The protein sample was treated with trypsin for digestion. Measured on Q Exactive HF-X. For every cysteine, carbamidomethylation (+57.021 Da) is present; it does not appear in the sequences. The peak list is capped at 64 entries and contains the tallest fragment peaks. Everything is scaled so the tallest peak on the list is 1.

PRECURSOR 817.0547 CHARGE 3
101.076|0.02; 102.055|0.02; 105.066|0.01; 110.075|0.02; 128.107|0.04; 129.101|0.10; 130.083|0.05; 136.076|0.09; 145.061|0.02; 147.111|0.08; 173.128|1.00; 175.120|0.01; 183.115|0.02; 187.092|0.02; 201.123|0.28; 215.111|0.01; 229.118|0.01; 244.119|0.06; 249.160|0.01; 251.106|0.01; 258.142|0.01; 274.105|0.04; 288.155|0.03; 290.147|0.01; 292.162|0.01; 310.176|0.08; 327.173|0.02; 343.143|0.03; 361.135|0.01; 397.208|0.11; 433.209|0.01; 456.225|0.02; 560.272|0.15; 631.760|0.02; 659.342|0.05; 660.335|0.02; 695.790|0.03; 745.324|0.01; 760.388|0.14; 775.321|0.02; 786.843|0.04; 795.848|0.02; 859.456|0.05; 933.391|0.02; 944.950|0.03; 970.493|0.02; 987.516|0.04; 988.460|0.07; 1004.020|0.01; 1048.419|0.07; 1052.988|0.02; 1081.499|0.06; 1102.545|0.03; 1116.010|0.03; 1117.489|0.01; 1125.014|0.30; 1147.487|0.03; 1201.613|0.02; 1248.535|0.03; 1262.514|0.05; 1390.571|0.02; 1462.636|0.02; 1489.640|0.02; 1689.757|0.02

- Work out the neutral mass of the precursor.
  By the relation M = (m/z − 1.00728) × 3, M is 2448.142 Da.

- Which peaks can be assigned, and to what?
  y1 (147.111); y2 (310.176); y3 (397.208); y4 (560.272); y5 (659.342); y6 (760.388); y7 (859.456); y8 (987.516); y9 (1102.545); y10 (1201.613); y16 2+ (944.950); y17 2+ (988.460); y18 2+ (1052.988); y19 2+ (1081.499); y20 2+ (1125.014); b2 (201.123); b3 (288.155); b12 (1248.535); b14 (1462.636); b15 2+ (795.848); b16 (1689.757); y1-H2O (129.101); y8-NH3 (970.493); y20-H2O 2+ (1116.010); b2-H2O (183.115); b15-H2O 2+ (786.843); a2 (173.128); internal-SG (145.061); internal-SGE (274.105); internal-SGES (361.135); E immonium (102.055); Y immonium (136.076)

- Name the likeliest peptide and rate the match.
  SISGESGERTEDVDQVTVYSYK
Confidence: secure, 99%

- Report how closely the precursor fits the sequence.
  The computed m/z is 817.0504; the error is therefore +5.3 ppm.

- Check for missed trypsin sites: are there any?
  1, on the C-terminal side of R9.

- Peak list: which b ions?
  b2, b3, b12, b14, b15 and b16.

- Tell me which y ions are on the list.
  y1, y2, y3, y4, y5, y6, y7, y8, y9, y10, y16, y17, y18, y19 and y20.